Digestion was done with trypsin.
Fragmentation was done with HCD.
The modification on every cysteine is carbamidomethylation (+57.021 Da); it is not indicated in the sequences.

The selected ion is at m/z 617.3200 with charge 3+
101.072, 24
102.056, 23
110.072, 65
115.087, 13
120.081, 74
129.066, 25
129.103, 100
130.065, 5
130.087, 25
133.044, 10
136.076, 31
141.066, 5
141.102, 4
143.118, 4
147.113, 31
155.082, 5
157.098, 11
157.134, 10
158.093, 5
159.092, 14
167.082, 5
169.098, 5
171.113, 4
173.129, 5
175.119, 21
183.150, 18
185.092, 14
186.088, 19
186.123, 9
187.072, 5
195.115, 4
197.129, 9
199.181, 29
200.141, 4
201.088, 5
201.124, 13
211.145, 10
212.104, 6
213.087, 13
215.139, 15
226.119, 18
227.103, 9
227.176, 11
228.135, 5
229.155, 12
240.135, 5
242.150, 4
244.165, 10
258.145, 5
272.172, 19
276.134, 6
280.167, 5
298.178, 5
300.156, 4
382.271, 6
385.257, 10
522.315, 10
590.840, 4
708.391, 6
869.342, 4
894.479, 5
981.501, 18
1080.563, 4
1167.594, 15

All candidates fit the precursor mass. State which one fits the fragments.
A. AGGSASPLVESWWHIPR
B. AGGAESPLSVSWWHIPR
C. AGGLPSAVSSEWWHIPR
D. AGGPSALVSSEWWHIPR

The answer is AGGAESPLSVSWWHIPR, option B. b and y ions with a match: 9 for A, 11 for B, 8 for C and 8 for D.

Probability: 90%
Peak assignments:
imm(H): 110.072
b2: 129.066
a2: 101.072
imm(E): 102.056
y1: 175.119
b3: 186.088
y2: 272.172
y7: 981.501
y9: 1167.594
imm(W): 159.092
y3: 385.257
y4: 522.315
y5: 708.391
internal SPL-18: 280.167
internal SPL: 298.178
y6: 894.479
a3: 158.093
y8: 1080.563